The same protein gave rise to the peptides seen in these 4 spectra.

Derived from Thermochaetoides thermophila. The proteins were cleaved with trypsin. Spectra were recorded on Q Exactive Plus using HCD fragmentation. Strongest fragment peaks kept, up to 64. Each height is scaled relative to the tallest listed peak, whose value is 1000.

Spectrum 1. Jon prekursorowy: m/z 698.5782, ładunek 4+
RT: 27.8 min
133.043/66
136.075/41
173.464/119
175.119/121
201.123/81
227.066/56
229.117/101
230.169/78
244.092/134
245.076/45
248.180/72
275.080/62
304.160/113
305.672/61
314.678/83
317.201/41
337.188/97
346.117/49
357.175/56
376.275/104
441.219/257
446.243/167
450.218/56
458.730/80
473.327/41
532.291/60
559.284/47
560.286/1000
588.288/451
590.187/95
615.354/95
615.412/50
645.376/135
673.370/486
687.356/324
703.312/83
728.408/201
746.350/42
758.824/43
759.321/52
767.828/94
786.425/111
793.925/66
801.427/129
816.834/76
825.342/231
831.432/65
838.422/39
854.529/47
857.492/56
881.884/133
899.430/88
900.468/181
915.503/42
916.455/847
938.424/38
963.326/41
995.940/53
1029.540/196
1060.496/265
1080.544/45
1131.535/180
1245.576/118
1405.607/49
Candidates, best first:
1. [+229.1629]-SENLQDLIDEC[+57.0215]NAC[+57.0215]NVVFHER: near certain, 99%
Fragment assignments:
- 175.119: y1
- 304.160: y2
- 441.219: y3
- 588.288: y4
- 687.356: y5
- 786.425: y6
- 900.468: y7
- 1060.496: y8
- 1131.535: y9
- 1245.576: y10
- 1405.607: y11
- 703.312: y11++
- 767.828: y12++
- 825.342: y13++
- 881.884: y14++
- 938.424: y15++
- 995.940: y16++
- 317.201: b1
- 446.243: b2
- 560.286: b3
- 673.370: b4
- 801.427: b5
- 916.455: b6
- 1029.540: b7
- 758.824: y12-H2O++
- 759.321: y12-NH3++
- 816.834: y13-NH3++
- 899.430: b6-NH3
- 532.291: a3
- 645.376: a4
- 201.123: int DL-CO
- 227.066: int DE-H2O
- 229.117: int DL
- 244.092: int EN
- 245.076: int DE
- 275.080: int C[+57.0215]N
- 346.117: int C[+57.0215]NA
- 357.175: int ENL
- 133.043: imm(C(cam))
- 230.169: cleaved tag

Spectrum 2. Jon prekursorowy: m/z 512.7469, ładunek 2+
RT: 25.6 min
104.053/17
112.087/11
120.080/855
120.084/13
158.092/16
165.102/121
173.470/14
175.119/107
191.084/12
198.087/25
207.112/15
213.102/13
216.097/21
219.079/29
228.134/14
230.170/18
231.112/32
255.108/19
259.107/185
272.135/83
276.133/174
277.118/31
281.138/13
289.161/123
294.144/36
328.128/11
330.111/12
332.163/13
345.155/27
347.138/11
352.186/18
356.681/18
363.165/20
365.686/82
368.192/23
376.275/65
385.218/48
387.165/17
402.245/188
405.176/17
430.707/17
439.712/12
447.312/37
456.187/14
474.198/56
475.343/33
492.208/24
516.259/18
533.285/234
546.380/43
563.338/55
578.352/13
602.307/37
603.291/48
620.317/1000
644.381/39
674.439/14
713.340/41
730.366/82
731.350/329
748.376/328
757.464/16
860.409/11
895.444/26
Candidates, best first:
1. [+42.0106]-SFQSMLNR: near certain, 99%
Fragment assignments:
- 175.119: y1
- 289.161: y2
- 402.245: y3
- 533.285: y4
- 620.317: y5
- 748.376: y6
- 895.444: y7
- 277.118: b2
- 405.176: b3
- 492.208: b4
- 158.092: y1-NH3
- 272.135: y2-NH3
- 385.218: y3-NH3
- 516.259: y4-NH3
- 602.307: y5-H2O
- 603.291: y5-NH3
- 730.366: y6-H2O
- 731.350: y6-NH3
- 365.686: y6-H2O++
- 439.712: y7-NH3++
- 259.107: b2-H2O
- 387.165: b3-H2O
- 474.198: b4-H2O
- 191.084: int SM-CO
- 198.087: int QS-H2O
- 216.097: int QS
- 219.079: int SM
- 228.134: int LN
- 276.133: int FQ
- 332.163: int SML
- 345.155: int FQS-H2O
- 347.138: int QSM
- 363.165: int FQS
- 104.053: imm(M)
- 112.087: imm(R-NH3)
- 120.080: imm(F)

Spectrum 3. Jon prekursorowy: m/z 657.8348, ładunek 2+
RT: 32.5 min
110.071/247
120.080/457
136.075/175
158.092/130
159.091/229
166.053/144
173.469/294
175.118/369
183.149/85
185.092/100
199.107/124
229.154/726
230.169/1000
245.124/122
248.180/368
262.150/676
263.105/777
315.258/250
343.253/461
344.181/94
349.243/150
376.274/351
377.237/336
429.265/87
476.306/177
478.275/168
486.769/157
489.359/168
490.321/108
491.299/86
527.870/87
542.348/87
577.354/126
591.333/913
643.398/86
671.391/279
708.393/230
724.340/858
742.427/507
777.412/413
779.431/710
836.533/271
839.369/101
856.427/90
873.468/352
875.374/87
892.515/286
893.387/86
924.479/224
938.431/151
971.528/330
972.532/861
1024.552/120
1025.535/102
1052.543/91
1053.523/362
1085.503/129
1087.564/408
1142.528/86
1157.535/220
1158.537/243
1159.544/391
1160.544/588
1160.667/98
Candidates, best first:
1. [+229.1629]-FVDWFESR: near certain, 99%
Fragment assignments:
- 175.118: y1
- 262.150: y2
- 724.340: y5
- 839.369: y6
- 938.431: y7
- 377.237: b1
- 476.306: b2
- 591.333: b3
- 777.412: b4
- 924.479: b5
- 1053.523: b6
- 158.092: y1-NH3
- 245.124: y2-NH3
- 349.243: a1
- 120.080: imm(F)
- 159.091: imm(W)
- 230.169: cleaved tag

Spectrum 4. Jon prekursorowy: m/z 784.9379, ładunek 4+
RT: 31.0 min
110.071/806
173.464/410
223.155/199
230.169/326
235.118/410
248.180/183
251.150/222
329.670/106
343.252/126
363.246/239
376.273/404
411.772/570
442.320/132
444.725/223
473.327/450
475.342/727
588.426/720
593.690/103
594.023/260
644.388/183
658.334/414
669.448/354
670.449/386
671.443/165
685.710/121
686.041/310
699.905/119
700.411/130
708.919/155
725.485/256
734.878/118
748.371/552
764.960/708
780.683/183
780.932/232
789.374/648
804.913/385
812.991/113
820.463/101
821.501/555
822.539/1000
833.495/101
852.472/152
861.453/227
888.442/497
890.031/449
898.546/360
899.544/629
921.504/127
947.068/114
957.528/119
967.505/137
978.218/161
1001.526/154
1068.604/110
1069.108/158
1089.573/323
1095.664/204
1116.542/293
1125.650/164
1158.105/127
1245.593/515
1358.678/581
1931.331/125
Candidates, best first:
1. [+229.1629]-GNEQMVLDELHLLQTLNHPHIVK[+229.1629]: near certain, 99%
Fragment assignments:
- 376.273: y1
- 475.342: y2
- 588.426: y3
- 725.485: y4
- 363.246: y4++
- 822.539: y5
- 411.772: y5++
- 644.388: y9++
- 764.960: y11++
- 821.501: y12++
- 890.031: y13++
- 593.690: y13+++
- 1068.604: y16++
- 658.334: b4
- 789.374: b5
- 888.442: b6
- 1001.526: b7
- 1116.542: b8
- 1245.593: b9
- 1358.678: b10
- 748.371: b11++
- 804.913: b12++
- 861.453: b13++
- 1089.573: b17++
- 1158.105: b18++
- 699.905: y10-NH3++
- 812.991: y12-NH3++
- 780.683: precursor-NH3++++
- 223.155: int LH-CO
- 235.118: int HP
- 251.150: int LH
- 110.071: imm(H)
- 230.169: cleaved tag
- 700.411: y10-NH3++ isotope
- 780.932: precursor-NH3++++ isotope
- 1069.108: y16++ isotope

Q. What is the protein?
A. calcium/calmodulin-dependent protein kinase (CTHT_0057770, G0SCM6, Chaetomium thermophilum).

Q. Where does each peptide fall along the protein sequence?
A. SFQSMLNR (2-9), GNEQMVLDELHLLQTLNHPHIVK (59-81), FVDWFESR (82-89), SENLQDLIDECNACNVVFHER (222-242).

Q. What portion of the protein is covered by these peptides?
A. 60 of 413 residues; coverage 15%.